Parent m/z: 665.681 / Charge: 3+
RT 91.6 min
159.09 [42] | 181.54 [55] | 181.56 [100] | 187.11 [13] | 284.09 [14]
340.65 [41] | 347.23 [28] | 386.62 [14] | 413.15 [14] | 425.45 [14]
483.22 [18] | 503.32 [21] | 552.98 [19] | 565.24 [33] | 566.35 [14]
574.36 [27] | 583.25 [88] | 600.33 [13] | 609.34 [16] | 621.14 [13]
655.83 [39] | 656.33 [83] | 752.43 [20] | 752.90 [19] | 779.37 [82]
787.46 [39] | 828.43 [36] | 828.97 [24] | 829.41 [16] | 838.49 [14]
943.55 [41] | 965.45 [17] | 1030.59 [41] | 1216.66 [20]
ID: HGDSSVPVWSGVNVAGVSLK [90%]
Formula: C88H139N25O28
Theoretical neutral mass: 1994.0221 Da
Intensity explained: 52%
Backbone bonds with an ion: 9 of 19
From protein: L-lactate dehydrogenase A chain (Ldha, P06151)
Precursor neutral mass: 1994.021 Da
Peptide ends: one end was not made by the enzyme
Order not fixed by the main ion series: H1-V6, G11-V12, N13-V14, G16-V17, S18-K20
Explained peaks:
159.09 [42] (W immonium) | 181.54 [55] (?) | 181.56 [100] (?) | 187.11 [13] (int SV) | 284.09 [14] (?)
340.65 [41] (b7(2+)) | 347.23 [28] (y3) | 386.62 [14] (?) | 413.15 [14] (?) | 425.45 [14] (?)
483.22 [18] (b9(2+)) | 503.32 [21] (y5) | 552.98 [19] (?) | 565.24 [33] (b6-H2O) | 566.35 [14] (?)
574.36 [27] (y6) | 583.25 [88] (b6) | 600.33 [13] (y12-NH3(2+)) | 609.34 [16] (?) | 621.14 [13] (?)
655.83 [39] (?) | 656.33 [83] (?) | 752.43 [20] (?) | 752.90 [19] (?) | 779.37 [82] (b8)
787.46 [39] (y8) | 828.43 [36] (?) | 828.97 [24] (?) | 829.41 [16] (?) | 838.49 [14] (?)
943.55 [41] (y10) | 965.45 [17] (b9) | 1030.59 [41] (y11) | 1216.66 [20] (y12)

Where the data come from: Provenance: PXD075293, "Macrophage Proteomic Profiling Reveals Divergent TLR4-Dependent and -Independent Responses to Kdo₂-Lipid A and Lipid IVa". In terms of species, the sample is from Mus musculus. Immortalized mouse bone-marrow-derived macrophages were stimulated with hexa-acylated Kdo2-lipid A or tetra-acylated lipid IVa extracellularly, by transfection, or by Pam3CSK4 priming followed by transfection (non-canonical inflammasome stimulation), and profiled by label-free proteomics. These runs are a pilot comparing acyloxyacyl hydrolase (AOAH) knockout and wild-type macrophages under double stimulation with Kdo2-lipid A. Conditions of this sample: strain: immortalized bone-marrow-derived macrophages (iBMDM); material: cells; genotype: AOAH knockout; treatment: Pam3CSK4 priming then transfected Kdo2-lipid A (double stimulation); time: 6 h priming then 24 h transfection. The proteins had been digested by trypsin. Fragmentation by HCD; spectra measured on LTQ Orbitrap Elite.